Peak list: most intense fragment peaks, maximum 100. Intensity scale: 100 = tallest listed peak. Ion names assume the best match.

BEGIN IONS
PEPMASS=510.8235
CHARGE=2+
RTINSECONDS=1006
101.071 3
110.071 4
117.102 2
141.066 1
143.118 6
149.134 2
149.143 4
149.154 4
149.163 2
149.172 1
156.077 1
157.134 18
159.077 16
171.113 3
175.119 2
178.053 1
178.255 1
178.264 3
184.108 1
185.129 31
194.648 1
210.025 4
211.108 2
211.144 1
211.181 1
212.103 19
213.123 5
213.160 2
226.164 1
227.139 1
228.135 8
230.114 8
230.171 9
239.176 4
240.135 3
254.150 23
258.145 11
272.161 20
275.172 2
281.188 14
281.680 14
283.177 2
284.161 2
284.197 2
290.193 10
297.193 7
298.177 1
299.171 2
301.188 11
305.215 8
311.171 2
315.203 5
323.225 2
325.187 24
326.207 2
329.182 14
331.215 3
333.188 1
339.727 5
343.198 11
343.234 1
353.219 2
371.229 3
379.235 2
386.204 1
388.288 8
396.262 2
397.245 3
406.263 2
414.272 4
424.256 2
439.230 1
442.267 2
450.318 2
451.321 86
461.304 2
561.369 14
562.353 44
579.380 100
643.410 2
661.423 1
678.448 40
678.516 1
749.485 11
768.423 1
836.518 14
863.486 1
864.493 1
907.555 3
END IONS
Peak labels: y2 = 579.380, y1 = 451.321, y2-17 = 562.353, y3 = 678.448, b2 = 185.129, b4-18 = 325.187, b3-18 = 254.150, b3 = 272.161, internal ASA-18 = 212.103, a2 = 157.134, internal AS = 159.077, y5 = 836.518, internal ASAV = 329.182, y2-18 = 561.369, internal SAV = 258.145, y4 = 749.485, b4 = 343.198, internal ASA = 230.114, internal VQ = 228.135, whole tag = 305.215, internal AV-28 = 143.118, a4 = 315.203, a5 = 414.272, internal SAV-18 = 240.135, y6 = 907.555, internal AV = 171.113, imm Q = 101.071, b5-18 = 424.256, b5 = 442.267, internal AVQ = 299.171, internal SAVQ = 386.204, y3-17 = 661.423, internal AS-18 = 141.066
Potential peptides: {"IASAVQK[TMTpro]": 0.99}
PTMs: a TMTpro tag on K7
Formula: C39[13C]7H82N10[15N]2O13
Theoretical neutral mass: 1019.6300 Da
Error: +2.4 ppm
Explained intensity: 76%
Cleavages seen: 6 of 6
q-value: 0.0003
Protein: Laminin subunit gamma-1 (Lamc1, P02468)
Taxon: Mus musculus
Precursor neutral mass: 1019.632 Da
Stretches of unproven order: none

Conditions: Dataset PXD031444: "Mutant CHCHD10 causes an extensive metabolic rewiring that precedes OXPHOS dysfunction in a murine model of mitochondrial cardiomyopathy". The sample is from Mus musculus. The sample: material: heart. The enzyme used for digestion was trypsin. Precursors were fragmented using HCD; instrument: Orbitrap Fusion Lumos.